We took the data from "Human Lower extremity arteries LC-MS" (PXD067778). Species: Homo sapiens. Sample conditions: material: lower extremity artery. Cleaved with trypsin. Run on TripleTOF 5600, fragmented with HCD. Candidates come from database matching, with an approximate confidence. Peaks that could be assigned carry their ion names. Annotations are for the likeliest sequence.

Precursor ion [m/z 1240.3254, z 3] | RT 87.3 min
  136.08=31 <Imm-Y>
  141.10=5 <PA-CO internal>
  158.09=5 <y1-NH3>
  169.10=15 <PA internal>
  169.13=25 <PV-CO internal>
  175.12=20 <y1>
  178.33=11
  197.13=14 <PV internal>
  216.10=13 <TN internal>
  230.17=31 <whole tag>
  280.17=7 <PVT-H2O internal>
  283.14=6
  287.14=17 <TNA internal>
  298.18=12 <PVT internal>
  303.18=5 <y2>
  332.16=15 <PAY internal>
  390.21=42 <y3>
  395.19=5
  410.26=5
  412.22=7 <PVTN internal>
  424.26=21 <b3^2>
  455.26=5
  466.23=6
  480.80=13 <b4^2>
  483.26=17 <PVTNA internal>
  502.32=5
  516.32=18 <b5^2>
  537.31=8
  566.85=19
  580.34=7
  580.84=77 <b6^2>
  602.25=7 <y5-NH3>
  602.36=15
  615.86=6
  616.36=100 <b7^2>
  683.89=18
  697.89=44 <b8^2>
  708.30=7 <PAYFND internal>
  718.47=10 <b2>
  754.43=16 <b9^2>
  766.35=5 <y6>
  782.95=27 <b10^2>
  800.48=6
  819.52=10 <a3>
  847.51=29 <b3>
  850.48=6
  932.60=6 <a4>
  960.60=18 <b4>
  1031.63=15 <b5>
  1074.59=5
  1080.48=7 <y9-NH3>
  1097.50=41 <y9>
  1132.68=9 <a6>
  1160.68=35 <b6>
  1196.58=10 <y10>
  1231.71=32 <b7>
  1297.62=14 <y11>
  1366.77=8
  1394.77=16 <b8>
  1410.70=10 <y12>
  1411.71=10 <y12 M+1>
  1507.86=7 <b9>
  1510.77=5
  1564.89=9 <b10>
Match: (+229.16)-MK(+229.16)EIAEAYLGYPVTNAVITVPAYFNDSQR, confident, 99%
Molecular formula: C164[13C]8H266N38[15N]2O49S | Monoisotopic mass: 3717.9482 Da | Error: +1.7 ppm | Share of listed intensity explained: 86% | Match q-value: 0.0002 | Protein match: Heat shock 70 kDa protein 1A (HSPA1A, P0DMV8) | Protein positions: 127-155 | Protein's organism: Homo sapiens